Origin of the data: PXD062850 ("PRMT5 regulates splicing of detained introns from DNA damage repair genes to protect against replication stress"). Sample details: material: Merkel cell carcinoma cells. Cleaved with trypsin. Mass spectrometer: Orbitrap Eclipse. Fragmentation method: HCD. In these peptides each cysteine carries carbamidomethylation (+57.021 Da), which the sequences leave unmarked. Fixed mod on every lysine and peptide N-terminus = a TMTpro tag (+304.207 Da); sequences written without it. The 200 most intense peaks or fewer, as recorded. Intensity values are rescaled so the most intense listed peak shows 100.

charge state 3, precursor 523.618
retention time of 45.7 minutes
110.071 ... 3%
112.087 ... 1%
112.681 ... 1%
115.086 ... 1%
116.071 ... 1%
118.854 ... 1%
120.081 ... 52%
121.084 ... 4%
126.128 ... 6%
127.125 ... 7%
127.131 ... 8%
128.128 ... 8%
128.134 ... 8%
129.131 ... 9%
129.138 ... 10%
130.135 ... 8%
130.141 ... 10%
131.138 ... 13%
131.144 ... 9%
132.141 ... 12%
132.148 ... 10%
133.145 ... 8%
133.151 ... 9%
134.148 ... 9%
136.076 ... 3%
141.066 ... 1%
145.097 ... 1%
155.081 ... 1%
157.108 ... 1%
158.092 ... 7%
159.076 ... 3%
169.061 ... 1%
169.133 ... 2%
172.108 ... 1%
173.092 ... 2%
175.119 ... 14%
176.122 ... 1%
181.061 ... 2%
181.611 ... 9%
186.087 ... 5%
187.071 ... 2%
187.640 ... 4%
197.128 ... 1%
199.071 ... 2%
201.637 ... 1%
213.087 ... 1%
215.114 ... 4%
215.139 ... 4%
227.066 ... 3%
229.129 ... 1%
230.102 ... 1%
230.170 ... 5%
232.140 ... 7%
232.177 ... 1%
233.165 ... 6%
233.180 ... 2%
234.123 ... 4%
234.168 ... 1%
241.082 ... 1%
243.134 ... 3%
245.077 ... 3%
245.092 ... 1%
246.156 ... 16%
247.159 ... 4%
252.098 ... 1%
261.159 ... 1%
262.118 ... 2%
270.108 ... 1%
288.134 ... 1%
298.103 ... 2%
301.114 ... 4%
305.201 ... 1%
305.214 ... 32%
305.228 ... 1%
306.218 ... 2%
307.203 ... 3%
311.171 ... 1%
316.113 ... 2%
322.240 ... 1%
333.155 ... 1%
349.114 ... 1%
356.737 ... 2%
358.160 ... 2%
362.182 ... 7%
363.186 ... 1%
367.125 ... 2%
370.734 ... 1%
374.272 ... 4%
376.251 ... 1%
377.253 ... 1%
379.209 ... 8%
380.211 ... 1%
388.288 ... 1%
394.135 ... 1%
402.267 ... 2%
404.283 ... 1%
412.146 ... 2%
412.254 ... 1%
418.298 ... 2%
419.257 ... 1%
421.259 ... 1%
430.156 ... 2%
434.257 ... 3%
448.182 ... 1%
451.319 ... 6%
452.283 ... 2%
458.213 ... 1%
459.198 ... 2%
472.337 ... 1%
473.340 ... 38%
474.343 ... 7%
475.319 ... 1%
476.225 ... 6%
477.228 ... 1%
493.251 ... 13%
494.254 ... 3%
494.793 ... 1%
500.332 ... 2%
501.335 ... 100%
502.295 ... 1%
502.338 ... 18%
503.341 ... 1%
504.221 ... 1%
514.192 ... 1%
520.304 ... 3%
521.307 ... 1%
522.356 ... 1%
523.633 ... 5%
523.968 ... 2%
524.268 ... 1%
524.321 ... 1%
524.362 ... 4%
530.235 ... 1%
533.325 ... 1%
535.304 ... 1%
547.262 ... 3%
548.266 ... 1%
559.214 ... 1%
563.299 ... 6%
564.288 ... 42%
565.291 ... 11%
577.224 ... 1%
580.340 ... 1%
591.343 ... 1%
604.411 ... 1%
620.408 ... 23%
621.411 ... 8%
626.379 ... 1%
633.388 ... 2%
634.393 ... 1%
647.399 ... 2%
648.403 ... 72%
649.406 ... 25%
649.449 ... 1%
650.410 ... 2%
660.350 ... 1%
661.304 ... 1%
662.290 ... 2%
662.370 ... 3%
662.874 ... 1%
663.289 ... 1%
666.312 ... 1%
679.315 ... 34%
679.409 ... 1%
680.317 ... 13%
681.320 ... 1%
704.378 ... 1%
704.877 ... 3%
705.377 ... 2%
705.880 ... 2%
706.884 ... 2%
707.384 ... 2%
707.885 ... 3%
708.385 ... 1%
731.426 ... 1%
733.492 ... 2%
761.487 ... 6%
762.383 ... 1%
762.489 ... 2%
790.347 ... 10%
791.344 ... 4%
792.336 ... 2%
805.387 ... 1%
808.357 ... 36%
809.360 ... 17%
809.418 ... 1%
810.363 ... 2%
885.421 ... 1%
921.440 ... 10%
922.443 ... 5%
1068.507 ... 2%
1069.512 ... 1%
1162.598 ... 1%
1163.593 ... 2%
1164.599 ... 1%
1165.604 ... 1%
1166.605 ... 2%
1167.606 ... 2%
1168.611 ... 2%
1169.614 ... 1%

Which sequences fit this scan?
{"PVFIEDANFGR": "99%"}

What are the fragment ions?
| m/z | ion |
|---|---|
| 112.087 | imm R-NH3 |
| 120.081 | imm F |
| 121.084 | imm F isotope |
| 126.128 | reporter ion |
| 127.125 | reporter ion |
| 127.131 | reporter ion |
| 128.128 | reporter ion |
| 128.134 | reporter ion |
| 129.131 | reporter ion |
| 129.138 | reporter ion |
| 130.135 | reporter ion |
| 130.141 | reporter ion |
| 131.138 | reporter ion |
| 131.144 | reporter ion |
| 132.141 | reporter ion |
| 132.148 | reporter ion |
| 133.145 | reporter ion |
| 133.151 | reporter ion |
| 134.148 | reporter ion |
| 157.108 | y1-H2O |
| 158.092 | y1-NH3 |
| 159.076 | int(DA-CO) |
| 175.119 | y1 |
| 176.122 | y1 isotope |
| 186.087 | int(AN) |
| 187.071 | int(DA) |
| 215.114 | y2-NH3 |
| 215.139 | int(IE-CO) |
| 227.066 | int(ED-H2O) |
| 232.140 | y2 |
| 233.165 | int(FI-CO) |
| 234.123 | int(NF-CO) |
| 234.168 | int(FI-CO) isotope |
| 243.134 | int(IE) |
| 245.077 | int(ED) |
| 261.159 | int(FI) |
| 262.118 | int(NF) |
| 298.103 | int(EDA-H2O) |
| 301.114 | int(DAN) |
| 305.214 | whole tag |
| 306.218 | whole tag isotope |
| 316.113 | int(EDA) |
| 333.155 | int(ANF) |
| 358.160 | int(IED) |
| 362.182 | y3-NH3 |
| 363.186 | y3-NH3 isotope |
| 374.272 | a1 |
| 379.209 | y3 |
| 380.211 | y3 isotope |
| 402.267 | b1 |
| 430.156 | int(EDAN) |
| 448.182 | int(DANF) |
| 473.340 | a2 |
| 474.343 | a2 isotope |
| 476.225 | y4-NH3 |
| 477.228 | y4-NH3 isotope |
| 493.251 | y4 |
| 494.254 | y4 isotope |
| 501.335 | b2 |
| 502.338 | b2 isotope |
| 503.341 | b2 2nd isotope |
| 547.262 | y5-NH3 |
| 548.266 | y5-NH3 isotope |
| 564.288 | y5 |
| 565.291 | y5 isotope |
| 620.408 | a3 |
| 621.411 | a3 isotope |
| 648.403 | b3 |
| 649.406 | b3 isotope |
| 650.410 | b3 2nd isotope |
| 661.304 | y6-H2O |
| 662.290 | y6-NH3 |
| 663.289 | y6-NH3 isotope |
| 679.315 | y6 |
| 680.317 | y6 isotope |
| 681.320 | y6 2nd isotope |
| 733.492 | a4 |
| 761.487 | b4 |
| 762.489 | b4 isotope |
| 790.347 | y7-H2O |
| 791.344 | y7-H2O isotope |
| 808.357 | y7 |
| 809.360 | y7 isotope |
| 810.363 | y7 2nd isotope |
| 921.440 | y8 |
| 922.443 | y8 isotope |
| 1068.507 | y9 |
| 1069.512 | y9 isotope |

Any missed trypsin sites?
Zero.